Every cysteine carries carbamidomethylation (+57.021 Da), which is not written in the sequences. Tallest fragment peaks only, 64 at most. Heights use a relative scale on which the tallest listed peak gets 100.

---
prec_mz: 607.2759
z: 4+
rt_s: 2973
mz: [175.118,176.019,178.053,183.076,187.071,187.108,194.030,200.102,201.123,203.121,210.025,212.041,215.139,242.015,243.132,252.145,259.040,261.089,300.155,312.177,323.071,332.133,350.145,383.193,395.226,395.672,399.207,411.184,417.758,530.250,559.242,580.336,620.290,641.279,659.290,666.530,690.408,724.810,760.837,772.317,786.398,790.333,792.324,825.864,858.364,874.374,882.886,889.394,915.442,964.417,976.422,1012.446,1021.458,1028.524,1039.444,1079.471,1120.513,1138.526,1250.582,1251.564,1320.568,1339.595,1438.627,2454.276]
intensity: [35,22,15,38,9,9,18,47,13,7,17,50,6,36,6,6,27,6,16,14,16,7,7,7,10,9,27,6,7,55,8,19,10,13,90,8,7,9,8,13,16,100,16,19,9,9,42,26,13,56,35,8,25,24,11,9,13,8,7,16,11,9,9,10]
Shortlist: {"AQADLYNWRGSGMSVMEMSHR": "secure"}
PTMs: none | Formula: C101H156N32O32S3 | Calculated monoisotopic mass: 2425.0726 Da | Error: +0.8 ppm | Residues the ladder does not order: A1-Q2, A3-L5, W8-M13
Peak labels:
- y1, 175.118
- y2, 312.177
- y3, 399.207
- y4, 530.250
- y5, 659.290
- y6, 790.333
- y6²⁺, 395.672
- y7, 889.394
- y8, 976.422
- y14²⁺, 825.864
- y15²⁺, 882.886
- y16²⁺, 964.417
- b2, 200.102
- y5-H2O, 641.279
- y6-H2O, 772.317
- y15-NH3²⁺, 874.374
- y17-NH3²⁺, 1012.446
- b2-NH3, 183.076
- b14-NH3²⁺, 760.837
- internal AD, 187.071
- internal SV, 187.108
- internal ME, 261.089
- internal ADL, 300.155
- internal YNWR, 620.290

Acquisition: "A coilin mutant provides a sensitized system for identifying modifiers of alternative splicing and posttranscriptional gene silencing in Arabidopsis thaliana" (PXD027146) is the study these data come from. Species sampled: Arabidopsis thaliana. Sample conditions: strain: Col-0; material: seedlings; time: 2 weeks old. Peptides were produced with trypsin as the protease. Mass spectrometer: Q Exactive. Fragmentation method: HCD.